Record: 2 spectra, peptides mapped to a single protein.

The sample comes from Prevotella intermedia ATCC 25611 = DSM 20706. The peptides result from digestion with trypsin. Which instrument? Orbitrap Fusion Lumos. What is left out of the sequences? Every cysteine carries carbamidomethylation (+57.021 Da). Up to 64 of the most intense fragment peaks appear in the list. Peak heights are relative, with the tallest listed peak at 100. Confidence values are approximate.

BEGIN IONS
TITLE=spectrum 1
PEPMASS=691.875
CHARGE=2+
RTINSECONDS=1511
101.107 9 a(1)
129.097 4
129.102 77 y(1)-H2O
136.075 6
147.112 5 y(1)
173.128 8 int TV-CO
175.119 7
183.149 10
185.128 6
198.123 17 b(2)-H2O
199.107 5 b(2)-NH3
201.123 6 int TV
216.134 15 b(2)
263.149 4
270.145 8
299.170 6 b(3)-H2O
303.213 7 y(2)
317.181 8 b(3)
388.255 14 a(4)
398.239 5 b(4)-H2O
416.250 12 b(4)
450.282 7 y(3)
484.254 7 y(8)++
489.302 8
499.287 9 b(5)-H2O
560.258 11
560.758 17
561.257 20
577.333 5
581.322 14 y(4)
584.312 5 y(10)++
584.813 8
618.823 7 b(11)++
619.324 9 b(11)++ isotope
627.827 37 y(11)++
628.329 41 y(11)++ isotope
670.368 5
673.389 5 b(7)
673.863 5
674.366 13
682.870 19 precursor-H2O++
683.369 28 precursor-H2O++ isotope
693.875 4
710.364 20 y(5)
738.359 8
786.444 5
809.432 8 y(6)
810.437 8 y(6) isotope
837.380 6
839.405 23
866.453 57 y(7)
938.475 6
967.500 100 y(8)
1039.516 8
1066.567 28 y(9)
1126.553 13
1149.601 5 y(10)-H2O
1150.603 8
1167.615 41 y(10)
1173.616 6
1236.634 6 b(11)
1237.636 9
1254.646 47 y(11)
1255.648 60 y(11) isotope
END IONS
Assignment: KSTVTGVEMFRK (very strong, 99%)

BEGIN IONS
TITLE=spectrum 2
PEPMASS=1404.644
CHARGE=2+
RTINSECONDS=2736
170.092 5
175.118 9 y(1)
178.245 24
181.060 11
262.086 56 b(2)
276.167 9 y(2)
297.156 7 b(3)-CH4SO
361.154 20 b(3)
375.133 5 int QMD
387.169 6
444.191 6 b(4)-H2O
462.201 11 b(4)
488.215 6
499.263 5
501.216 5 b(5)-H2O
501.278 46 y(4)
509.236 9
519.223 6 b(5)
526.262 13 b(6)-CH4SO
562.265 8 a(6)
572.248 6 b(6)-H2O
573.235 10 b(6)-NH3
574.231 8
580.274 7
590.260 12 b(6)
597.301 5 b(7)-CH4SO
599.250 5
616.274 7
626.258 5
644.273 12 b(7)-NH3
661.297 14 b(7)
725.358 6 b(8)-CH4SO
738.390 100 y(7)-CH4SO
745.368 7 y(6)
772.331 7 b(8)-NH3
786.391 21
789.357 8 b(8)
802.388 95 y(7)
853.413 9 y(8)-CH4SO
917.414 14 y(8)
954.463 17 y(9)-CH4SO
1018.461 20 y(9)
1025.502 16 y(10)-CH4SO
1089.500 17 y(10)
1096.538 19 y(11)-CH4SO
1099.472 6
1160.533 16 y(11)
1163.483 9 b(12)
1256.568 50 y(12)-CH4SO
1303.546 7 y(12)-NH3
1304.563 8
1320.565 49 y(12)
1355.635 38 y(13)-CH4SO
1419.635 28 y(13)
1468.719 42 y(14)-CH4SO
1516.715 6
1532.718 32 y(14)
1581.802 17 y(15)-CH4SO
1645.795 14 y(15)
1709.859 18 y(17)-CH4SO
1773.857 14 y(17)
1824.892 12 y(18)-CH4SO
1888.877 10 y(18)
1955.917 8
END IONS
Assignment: NM[Oxidation]VTGAAQMDGAILVCAATDGPM[Oxidation]PQTR (very strong, 99%)

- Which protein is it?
  Elongation factor Tu (tuf, A0A2G9IHV0).

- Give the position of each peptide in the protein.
  NMVTGAAQMDGAILVCAATDGPMPQTR (93-119), KSTVTGVEMFRK (254-265).

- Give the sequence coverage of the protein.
  39 of 396 residues covered (10%).